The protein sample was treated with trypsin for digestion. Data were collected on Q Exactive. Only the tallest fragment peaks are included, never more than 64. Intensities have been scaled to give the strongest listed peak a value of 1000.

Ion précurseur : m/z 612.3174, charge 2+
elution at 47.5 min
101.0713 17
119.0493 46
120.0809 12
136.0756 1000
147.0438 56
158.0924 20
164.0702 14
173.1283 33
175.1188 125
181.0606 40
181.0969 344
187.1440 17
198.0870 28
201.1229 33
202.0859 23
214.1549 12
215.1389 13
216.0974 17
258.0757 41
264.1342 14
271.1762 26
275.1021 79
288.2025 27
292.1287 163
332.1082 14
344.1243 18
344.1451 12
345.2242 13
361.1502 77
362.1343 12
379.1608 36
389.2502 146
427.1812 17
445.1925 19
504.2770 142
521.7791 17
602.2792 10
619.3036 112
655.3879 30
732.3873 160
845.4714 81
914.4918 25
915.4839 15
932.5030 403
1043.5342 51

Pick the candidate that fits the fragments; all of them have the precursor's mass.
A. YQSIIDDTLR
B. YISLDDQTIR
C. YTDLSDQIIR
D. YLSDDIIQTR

Choice A (YQSIIDDTLR). Looking at matched b and y ions, we get 10 for A, 3 for B, 2 for C and 1 for D.

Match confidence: high
Fragment annotation:
175.1188: y1
288.2025: y2
389.2502: y3
504.2770: y4
619.3036: y5
732.3873: y6
845.4714: y7
932.5030: y8
292.1287: b2
379.1608: b3
158.0924: y1-17
271.1762: y2-17
602.2792: y5-17
914.4918: y8-18
915.4839: y8-17
1043.5342: y9-17
521.7791: y9-18^2+
275.1021: b2-17
361.1502: b3-18
362.1343: b3-17
264.1342: a2
173.1283: internal SI-28
187.1440: internal TL-28
198.0870: internal QS-18
201.1229: internal SI
215.1389: internal TL
216.0974: internal QS
332.1082: internal DDT
344.1451: internal IDD
445.1925: internal IDDT
101.0713: immonium Q
136.0756: immonium Y